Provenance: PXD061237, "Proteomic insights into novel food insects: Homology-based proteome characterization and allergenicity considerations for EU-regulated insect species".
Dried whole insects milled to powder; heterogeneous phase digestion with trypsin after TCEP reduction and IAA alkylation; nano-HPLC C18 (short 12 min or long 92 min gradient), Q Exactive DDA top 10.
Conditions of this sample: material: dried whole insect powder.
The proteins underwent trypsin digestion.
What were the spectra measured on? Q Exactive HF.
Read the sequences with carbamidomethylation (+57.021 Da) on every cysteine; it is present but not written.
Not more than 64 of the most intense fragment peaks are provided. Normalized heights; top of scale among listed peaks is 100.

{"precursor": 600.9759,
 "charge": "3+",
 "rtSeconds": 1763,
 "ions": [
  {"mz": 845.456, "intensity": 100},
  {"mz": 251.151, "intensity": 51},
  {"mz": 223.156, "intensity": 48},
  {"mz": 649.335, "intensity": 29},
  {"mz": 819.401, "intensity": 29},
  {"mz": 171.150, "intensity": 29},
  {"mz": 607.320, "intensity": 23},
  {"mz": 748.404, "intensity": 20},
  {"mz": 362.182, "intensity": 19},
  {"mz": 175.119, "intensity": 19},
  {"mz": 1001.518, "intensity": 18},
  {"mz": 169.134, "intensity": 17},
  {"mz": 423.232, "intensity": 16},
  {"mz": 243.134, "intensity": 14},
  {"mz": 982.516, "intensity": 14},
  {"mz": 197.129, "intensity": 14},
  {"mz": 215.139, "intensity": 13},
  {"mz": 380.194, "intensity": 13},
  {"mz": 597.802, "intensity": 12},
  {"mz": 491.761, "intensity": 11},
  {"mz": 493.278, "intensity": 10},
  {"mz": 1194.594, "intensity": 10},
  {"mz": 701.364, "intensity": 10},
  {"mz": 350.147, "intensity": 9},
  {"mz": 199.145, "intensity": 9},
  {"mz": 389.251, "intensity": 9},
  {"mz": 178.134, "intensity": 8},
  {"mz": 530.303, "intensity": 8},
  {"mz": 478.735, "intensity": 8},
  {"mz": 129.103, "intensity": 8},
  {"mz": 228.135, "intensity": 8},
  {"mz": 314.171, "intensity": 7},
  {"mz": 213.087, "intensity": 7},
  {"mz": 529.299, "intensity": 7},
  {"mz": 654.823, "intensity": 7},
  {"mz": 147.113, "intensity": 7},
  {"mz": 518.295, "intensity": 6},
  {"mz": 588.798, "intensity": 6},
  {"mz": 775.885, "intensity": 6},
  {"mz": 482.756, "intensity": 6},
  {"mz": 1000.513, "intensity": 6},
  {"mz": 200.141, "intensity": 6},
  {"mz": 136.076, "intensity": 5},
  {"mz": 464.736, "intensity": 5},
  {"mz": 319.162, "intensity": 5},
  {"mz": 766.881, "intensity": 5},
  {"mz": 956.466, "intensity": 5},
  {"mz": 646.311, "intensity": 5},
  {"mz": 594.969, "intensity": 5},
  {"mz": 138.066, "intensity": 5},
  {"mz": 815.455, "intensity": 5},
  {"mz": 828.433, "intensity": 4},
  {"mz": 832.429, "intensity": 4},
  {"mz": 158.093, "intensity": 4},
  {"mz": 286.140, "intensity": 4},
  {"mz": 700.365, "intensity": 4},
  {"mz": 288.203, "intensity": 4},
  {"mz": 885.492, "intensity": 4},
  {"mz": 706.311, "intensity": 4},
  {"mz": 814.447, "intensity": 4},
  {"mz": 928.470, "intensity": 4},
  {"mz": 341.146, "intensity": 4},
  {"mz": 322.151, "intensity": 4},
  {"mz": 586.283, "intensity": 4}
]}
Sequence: HLEINPDHPVMETLR, confident
PTMs: none; Molecular formula: C78H125N23O24S; Calculated monoisotopic mass: 1799.8989 Da; Error: +3.9 ppm; Share of listed intensity explained: 78%
Interpreted peaks:
175.119 y1+
288.203 y2+
389.251 y3+
518.295 y4+
649.335 y5+
748.404 y6+
845.456 y7+
423.232 y7++
982.516 y8+
491.761 y8++
1194.594 y10+
597.802 y10++
654.823 y11++
775.885 y13++
832.429 y14++
251.151 b2+
380.194 b3+
493.278 b4+
607.320 b5+
819.401 b7+
956.466 b8+
478.735 b8++
158.093 y1-NH3+
828.433 y7-NH3+
482.756 y8-H2O++
588.798 y10-H2O++
646.311 y11-NH3++
766.881 y13-H2O++
362.182 b3-H2O+
223.156 a2+
928.470 a8+
594.969 precursor-H2O+++
169.134 internal-PV-CO
197.129 internal-PV
200.141 internal-IN-CO
213.087 internal-PD
215.139 internal-TL
228.135 internal-IN
243.134 internal-LE
350.147 internal-PDH